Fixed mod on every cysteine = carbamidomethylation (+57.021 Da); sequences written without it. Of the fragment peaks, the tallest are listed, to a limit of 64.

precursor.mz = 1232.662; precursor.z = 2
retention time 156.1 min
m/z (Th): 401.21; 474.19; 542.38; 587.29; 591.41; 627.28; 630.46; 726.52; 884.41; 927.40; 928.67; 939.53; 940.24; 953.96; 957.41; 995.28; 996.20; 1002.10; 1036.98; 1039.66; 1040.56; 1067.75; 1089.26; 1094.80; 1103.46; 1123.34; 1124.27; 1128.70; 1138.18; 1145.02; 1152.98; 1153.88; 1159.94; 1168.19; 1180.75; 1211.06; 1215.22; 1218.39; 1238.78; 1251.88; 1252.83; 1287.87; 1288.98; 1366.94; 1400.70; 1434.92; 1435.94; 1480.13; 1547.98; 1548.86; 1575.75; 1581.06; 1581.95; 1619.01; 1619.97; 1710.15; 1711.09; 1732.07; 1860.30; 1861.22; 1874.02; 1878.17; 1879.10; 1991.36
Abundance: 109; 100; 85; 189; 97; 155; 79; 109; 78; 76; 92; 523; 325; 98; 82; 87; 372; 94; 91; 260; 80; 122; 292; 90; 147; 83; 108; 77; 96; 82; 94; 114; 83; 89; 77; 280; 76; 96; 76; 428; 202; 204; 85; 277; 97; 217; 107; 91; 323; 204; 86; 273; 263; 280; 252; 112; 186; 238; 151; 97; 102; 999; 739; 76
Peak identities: y5 = 591.41 | y8 = 1039.66 | y10 = 1251.88 | y11 = 1366.94 | y13 = 1581.06 | y14 = 1710.15 | y16 = 1878.17 | y16(2+) = 939.53 | y17 = 1991.36 | y17(2+) = 996.20 | y18(2+) = 1089.26 | y19(2+) = 1153.88 | b4 = 474.19 | b5 = 587.29 | b8 = 884.41 | b14 = 1581.95 | b15 = 1711.09 | b16 = 1874.02 | b18(2+) = 1067.75 | b20(2+) = 1159.94 | y8+i = 1040.56 | y10+i = 1252.83 | y16+i = 1879.10
Peptide call: TGEWLPAETLDVIREYFIAIK (confident)
Modified residues: none
Molecular formula: C116H178N26O33
Calculated monoisotopic mass: 2463.3050 Da
Matched intensity: 53%
From protein: Isocitrate dehydrogenase [NADP] (icd, P39126)
Protein positions: 71-91
Taxon: Bacillus subtilis
Measured neutral mass: 2463.309 Da
Residues whose order the peaks leave open: T1-G2, P6-A7, T9-L10, V12-I13, F17-I18, A19-I20

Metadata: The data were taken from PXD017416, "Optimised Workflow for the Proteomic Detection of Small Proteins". Sampled organism(s): Bacillus subtilis subsp. subtilis str. 168. Recorded for this sample: strain: 168 trp+; material: cells; extract: Lys-C digest; method: LTQ Orbitrap Elite, CID. Fragmentation was done with CID. MS2 resolution: low (0.5 m/z tolerance).